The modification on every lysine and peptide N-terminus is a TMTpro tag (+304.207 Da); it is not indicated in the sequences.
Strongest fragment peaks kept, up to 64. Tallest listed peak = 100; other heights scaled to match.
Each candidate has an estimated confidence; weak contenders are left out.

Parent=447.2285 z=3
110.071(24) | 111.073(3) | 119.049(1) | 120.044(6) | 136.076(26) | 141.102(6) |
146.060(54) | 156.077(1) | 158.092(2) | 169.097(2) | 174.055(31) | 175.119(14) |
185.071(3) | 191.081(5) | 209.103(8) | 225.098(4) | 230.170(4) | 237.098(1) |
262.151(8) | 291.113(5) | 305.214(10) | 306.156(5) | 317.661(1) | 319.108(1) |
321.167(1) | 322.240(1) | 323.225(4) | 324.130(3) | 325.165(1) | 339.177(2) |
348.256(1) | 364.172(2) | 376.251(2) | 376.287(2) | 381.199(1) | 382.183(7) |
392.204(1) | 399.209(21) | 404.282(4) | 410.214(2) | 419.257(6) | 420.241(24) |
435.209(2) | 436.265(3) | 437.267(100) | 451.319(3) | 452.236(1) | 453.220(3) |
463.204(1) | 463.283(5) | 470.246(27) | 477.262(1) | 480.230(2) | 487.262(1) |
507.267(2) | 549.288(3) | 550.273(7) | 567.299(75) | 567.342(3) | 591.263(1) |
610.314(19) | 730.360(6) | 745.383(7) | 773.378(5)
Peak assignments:
175.119	y1
262.151	y2
399.209	y3
470.246	y4
567.299	y5
730.360	y6
420.241	b1
610.314	b2
773.378	b3
158.092	y1-NH3
381.199	y3-H2O
382.183	y3-NH3
452.236	y4-H2O
453.220	y4-NH3
549.288	y5-H2O
550.273	y5-NH3
745.383	a3
141.102	internal PA-CO
169.097	internal PA
209.103	internal AH
225.098	internal HS
306.156	internal PAH
110.071	imm H
136.076	imm Y
305.214	intact tag
111.073	imm H iso1
Best hit: DW[Trp->Kynurenin]YPAHSR
Estimated confidence: 90%
Could also be: none in contention
Modified residues: oxidation to kynurenine on W2 | Molecular formula: C54[13C]7H87N15[15N]2O17 | Calculated monoisotopic mass: 1338.6641 Da | Error: -0.3 ppm | Explained intensity: 54% | Backbone bonds with an ion: 7 of 7 | Protein: Heat shock protein beta-1 (Hspb1, P14602) | Neutral mass: 1338.664 Da | Stretches of unproven order: none

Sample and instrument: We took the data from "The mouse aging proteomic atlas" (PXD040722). The sample was prepared from Mus musculus. Cleavage enzyme: trypsin. Mass spectrometer used: Orbitrap Fusion Lumos.